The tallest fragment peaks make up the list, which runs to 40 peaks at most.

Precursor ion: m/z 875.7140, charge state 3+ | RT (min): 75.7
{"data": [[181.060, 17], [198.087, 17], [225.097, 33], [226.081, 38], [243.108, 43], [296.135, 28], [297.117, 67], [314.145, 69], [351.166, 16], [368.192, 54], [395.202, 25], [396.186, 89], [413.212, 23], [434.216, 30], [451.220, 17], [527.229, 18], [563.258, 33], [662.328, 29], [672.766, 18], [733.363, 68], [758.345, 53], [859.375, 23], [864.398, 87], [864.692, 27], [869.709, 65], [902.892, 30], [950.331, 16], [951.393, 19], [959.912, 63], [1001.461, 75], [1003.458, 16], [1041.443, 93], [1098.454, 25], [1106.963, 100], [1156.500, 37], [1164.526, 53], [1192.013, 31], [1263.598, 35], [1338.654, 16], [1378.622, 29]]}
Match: QNAVMYNSSDHDVYHMAVEMQR [99%]
Modified residues: none
Chemical formula: C109H165N33O37S3
Theoretical neutral mass: 2624.1206 Da
Mass error: -0.2 ppm
Intensity explained: 88%
Backbone bonds with an ion: 17 of 21
Organism: Homo sapiens
Neutral mass: 2624.120 Da
Stretches of unproven order: Q1-N2, S9-D10, M20-R22
Annotated peaks: y3 (434.22) | y4 (563.26) | y5 (662.33) | y6 (733.36) | y7 (864.40) | y8 (1001.46) | y9 (1164.53) | y10 (1263.60) | y11 (1378.62) | y12++ (758.35) | y14++ (859.38) | y15++ (902.89) | y16++ (959.91) | y17++ (1041.44) | y18++ (1106.96) | y19++ (1156.50) | y20++ (1192.01) | b2 (243.11) | b3 (314.15) | b4 (413.21) | y16-NH3++ (951.39) | y18-NH3++ (1098.45) | b2-H2O (225.10) | b2-NH3 (226.08) | b3-H2O (296.14) | b3-NH3 (297.12) | b4-H2O (395.20) | b4-NH3 (396.19) | b5-NH3 (527.23) | b12-H2O++ (672.77) | precursor-H2O+++ (869.71)

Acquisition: organism=Homo sapiens. Conditions of this sample: strain: K562; treatment: none (nuclear proteome); extract: nuclear extract, FASP digest; method: label-free, SAX fractionation; fraction: SAX pH 4. Peptides were fragmented with HCD.